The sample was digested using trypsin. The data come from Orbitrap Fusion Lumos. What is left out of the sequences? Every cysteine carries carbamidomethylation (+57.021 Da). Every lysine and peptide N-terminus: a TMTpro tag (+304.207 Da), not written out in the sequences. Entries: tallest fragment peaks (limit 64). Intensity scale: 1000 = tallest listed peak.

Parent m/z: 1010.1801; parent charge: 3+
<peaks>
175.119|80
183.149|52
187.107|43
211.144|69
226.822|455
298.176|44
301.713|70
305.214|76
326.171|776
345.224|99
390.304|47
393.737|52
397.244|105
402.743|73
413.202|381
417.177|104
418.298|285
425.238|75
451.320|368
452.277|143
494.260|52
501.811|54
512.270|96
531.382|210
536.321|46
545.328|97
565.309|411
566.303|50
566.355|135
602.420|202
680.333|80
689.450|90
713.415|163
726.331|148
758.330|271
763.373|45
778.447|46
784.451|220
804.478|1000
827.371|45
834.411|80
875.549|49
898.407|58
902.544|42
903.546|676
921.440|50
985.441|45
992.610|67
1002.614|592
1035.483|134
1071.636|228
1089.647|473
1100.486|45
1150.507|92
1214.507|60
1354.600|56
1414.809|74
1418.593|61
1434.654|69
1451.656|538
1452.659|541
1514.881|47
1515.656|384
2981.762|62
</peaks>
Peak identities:
ion	m/z
y1+	175.119
int. PL-CO	183.149
int. VS	187.107
int. PL	211.144
int. SPL	298.176
intact tag	305.214
int. PLD	326.171
y3+	345.224
a1+	390.304
int. VSPL	397.244
int. SPLD	413.202
int. PGFD	417.177
b1+	418.298
int. PLDV	425.238
b2+	531.382
y5+	565.309
b3+	602.420
y6+	680.333
b4+	689.450
y14-CH4SO++	726.331
y14++	758.330
y7-CH4SO+	763.373
b5+	804.478
y7+	827.371
y8-CH4SO+	834.411
a6+	875.549
y8+	898.407
b6+	903.546
y9-CH4SO+	921.440
y9+	985.441
b7+	1002.614
y10-CH4SO+	1035.483
b8-H2O+	1071.636
b8+	1089.647
y11-CH4SO+	1150.507
y11+	1214.507
y13-CH4SO+	1354.600
b11+	1414.809
y13+	1418.593
y14-CH4SO+	1451.656
y14-CH4SO+ 13C	1452.659
y14+	1515.656
Putative peptide: ILASDVVSPLDVPGFDNSAM[Oxidation]DGYAVR
Probability correct: 0.99
Share of listed intensity explained: 78%; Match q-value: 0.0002; Precursor neutral mass: 3027.518 Da; Stretches of unproven order: P9-D11, G14-F15, D16-N17, G22-Y23, A24-V25